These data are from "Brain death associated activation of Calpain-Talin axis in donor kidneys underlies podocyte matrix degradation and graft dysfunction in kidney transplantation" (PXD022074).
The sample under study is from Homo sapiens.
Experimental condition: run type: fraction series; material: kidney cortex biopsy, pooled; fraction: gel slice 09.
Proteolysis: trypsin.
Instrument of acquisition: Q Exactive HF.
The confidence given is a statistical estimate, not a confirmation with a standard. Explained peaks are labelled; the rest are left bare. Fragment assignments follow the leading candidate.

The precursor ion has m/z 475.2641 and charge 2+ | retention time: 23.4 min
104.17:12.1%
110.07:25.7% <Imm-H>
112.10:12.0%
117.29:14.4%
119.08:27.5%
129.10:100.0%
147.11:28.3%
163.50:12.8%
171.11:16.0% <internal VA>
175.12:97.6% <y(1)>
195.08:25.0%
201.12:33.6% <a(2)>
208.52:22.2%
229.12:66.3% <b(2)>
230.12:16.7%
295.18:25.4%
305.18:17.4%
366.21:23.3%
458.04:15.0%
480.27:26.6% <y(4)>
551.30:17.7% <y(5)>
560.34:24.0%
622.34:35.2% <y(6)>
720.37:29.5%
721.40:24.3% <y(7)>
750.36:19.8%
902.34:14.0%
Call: VEVAAPAHR [confident, 99%]
Modifications: none
Theoretical neutral mass: 948.5141 Da
Precursor error: -0.5 ppm
Bond coverage: 5 of 8
Protein: Ataxin-1-like (ATXN1L, P0C7T5)
Position in protein: 320-328
Species: Homo sapiens
Observed mass: 948.514 Da
Order taken from the database: V1-E2, P6-H8